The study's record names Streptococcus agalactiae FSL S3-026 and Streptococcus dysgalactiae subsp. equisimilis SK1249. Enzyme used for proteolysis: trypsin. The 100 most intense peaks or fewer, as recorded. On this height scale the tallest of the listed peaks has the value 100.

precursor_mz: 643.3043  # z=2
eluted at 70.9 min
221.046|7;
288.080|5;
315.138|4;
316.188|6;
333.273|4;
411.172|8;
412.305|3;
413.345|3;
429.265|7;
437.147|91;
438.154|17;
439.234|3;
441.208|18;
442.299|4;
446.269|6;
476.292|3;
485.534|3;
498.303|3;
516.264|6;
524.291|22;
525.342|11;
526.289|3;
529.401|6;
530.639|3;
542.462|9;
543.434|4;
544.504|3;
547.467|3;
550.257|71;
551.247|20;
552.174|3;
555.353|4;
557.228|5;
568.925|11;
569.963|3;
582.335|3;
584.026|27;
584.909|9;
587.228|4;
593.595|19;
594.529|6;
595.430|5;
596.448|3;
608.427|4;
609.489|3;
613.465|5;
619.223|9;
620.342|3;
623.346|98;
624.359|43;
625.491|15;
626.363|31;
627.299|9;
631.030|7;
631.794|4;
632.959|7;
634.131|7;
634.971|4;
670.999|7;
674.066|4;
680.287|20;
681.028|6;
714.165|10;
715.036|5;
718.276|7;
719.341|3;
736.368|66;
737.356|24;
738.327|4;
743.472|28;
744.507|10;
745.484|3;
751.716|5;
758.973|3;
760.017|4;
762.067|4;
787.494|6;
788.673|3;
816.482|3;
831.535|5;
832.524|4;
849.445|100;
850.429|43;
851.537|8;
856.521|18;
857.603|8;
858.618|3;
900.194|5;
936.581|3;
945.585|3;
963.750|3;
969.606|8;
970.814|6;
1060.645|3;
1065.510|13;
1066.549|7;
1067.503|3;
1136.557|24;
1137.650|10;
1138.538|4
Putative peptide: YGDTLSVISEAM
Conf.: toss-up
Other candidates: none close
Neutral mass: 1284.594 Da
Labelled peaks: b8 (849.445) | b5 (550.257) | b7 (736.368) | b11 (1136.557) | b10 (1065.510)